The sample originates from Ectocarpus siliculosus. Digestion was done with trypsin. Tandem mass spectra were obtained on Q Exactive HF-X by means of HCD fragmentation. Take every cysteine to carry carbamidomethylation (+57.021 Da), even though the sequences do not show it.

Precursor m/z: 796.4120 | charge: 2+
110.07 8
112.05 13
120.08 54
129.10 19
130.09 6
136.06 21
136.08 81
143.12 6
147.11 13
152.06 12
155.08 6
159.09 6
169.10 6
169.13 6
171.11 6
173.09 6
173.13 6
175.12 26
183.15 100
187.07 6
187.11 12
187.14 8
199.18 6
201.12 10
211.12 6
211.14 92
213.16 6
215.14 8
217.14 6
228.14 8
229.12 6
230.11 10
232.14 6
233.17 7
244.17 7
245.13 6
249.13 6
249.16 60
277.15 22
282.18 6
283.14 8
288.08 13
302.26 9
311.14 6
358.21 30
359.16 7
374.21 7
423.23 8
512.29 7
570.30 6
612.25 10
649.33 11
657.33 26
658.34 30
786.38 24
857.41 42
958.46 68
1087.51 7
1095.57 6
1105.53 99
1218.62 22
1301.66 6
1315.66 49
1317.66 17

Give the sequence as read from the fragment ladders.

The precursor sits at m/z 796.4120 with charge 2+, so the neutral mass is 1590.809 Da.

y ladder (C-terminus first), start = water + proton (19.018):
y1 175.12: +156.10 = R
y3 423.23: +248.11 = a mass that would fit F + T
y4 570.30: +147.07 = F
y5 657.33: +87.03 = S
y6 786.38: +129.05 = E
y7 857.41: +71.03 = A
y8 958.46: +101.05 = T
y9 1105.53: +147.07 = F
y10 1218.62: +113.09 = L/I
y11 1315.66: +97.04 = P
Interval from the last y ion to the full peptide (MH+): 276.16 = a mass that would fit L/I + Y

b series read N-terminus first; origin at a proton (1.007):
b2 277.15: +276.14 = a mass that would fit L/I + Y
b3 374.21: +97.06 = P

These singly charged ions give only part of the sequence: <gap 276.14>PLFTAESF<gap 248.11>R. L = Leu or Ile.

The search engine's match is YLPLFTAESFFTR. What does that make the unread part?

YL accounts for the 276.14 gap (calc. 276.147).
FT accounts for the 248.11 gap (calc. 248.116).
Whole peptide: calculated 1590.808 Da, measured 1590.809.

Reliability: 0.99
Interpreted peaks: 120.08 = immonium F | 136.08 = immonium Y | 155.08 = internal-TA-H2O | 173.09 = internal-TA | 175.12 = y1 | 183.15 = internal-LP-CO | 211.14 = internal-LP | 249.16 = a2 | 277.15 = b2 | 358.21 = internal-PLF | 374.21 = b3 | 423.23 = y3 | 570.30 = y4 | 649.33 = y11-H2O++ | 657.33 = y5 | 658.34 = y11++ | 786.38 = y6 | 857.41 = y7 | 958.46 = y8 | 1087.51 = y9-H2O | 1105.53 = y9 | 1218.62 = y10 | 1315.66 = y11